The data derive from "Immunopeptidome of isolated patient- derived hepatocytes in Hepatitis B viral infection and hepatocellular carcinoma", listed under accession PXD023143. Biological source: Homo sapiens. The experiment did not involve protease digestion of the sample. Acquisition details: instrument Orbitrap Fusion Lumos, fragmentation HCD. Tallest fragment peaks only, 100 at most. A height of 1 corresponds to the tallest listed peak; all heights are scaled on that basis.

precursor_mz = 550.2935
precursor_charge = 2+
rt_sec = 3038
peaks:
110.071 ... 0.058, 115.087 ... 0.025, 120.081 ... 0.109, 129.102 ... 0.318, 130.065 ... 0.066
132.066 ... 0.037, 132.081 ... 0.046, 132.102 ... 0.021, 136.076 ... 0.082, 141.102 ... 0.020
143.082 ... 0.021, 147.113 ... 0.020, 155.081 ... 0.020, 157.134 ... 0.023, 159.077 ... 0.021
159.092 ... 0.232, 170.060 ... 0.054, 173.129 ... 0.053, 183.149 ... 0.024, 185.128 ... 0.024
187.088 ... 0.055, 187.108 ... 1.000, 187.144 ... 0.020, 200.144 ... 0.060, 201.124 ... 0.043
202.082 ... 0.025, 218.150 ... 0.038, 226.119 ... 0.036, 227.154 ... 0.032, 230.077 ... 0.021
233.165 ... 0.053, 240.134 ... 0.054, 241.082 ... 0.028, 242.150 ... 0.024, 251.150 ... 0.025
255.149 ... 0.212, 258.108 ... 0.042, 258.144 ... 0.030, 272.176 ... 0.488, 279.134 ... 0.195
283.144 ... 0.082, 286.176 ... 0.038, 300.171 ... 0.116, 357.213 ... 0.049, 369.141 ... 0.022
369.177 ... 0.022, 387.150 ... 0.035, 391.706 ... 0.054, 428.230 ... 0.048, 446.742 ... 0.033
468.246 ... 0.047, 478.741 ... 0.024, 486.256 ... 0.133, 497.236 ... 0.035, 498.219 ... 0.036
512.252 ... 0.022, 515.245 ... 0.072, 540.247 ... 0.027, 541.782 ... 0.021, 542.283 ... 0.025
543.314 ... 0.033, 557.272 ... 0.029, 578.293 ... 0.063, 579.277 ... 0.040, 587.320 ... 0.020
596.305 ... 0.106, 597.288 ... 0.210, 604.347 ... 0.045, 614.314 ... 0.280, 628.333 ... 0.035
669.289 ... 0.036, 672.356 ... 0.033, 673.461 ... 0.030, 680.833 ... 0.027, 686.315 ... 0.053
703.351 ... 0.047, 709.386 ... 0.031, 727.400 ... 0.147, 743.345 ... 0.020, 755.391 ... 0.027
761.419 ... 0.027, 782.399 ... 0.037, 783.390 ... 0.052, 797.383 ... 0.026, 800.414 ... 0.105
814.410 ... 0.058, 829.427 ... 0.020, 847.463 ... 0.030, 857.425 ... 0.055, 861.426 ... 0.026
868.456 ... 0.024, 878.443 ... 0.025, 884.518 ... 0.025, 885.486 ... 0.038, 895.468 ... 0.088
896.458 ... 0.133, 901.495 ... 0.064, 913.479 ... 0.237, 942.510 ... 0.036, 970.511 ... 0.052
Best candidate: WLQEEKVPA
Probability: 0.99
PTMs: none | Elemental formula: C51H78N12O15 | Explained intensity: 48% | Cleavages seen: 6 of 8 | Source protein: Carbamoyl-phosphate synthase [ammonia], mitochondrial (CPS1, P31327) | Position in protein: 152-160 | Species: Homo sapiens | Neutral mass: 1098.572 Da | Residues whose order the peaks leave open: W1-L2, P8-A9
Explained peaks: y_2 (187.108), y_3 (286.176), y_5 (543.314), y_6 (672.356), y_7 (800.414), b_2 (300.171), b_3 (428.230), b_4 (557.272), b_5 (686.315), b_6 (814.410), b_7 (913.479), y_7-H2O (782.399), y_7-NH3 (783.390), y_7-H2O^2 (391.706), b_4-NH3 (540.247), b_5-NH3 (669.289), b_6-NH3 (797.383), b_7-H2O (895.468), b_7-NH3 (896.458), a_2 (272.176), a_7 (885.486), p-NH3^2 (541.782), int EK-H2O (240.134), int LQ (242.150), int QE (258.108), int EK (258.144), int EKV (357.213), int QEE-H2O (369.141), int QEE (387.150), int EEKV (486.256), int QEEK (515.245), Imm-W (159.092), p-NH3^2 iso1 (542.283)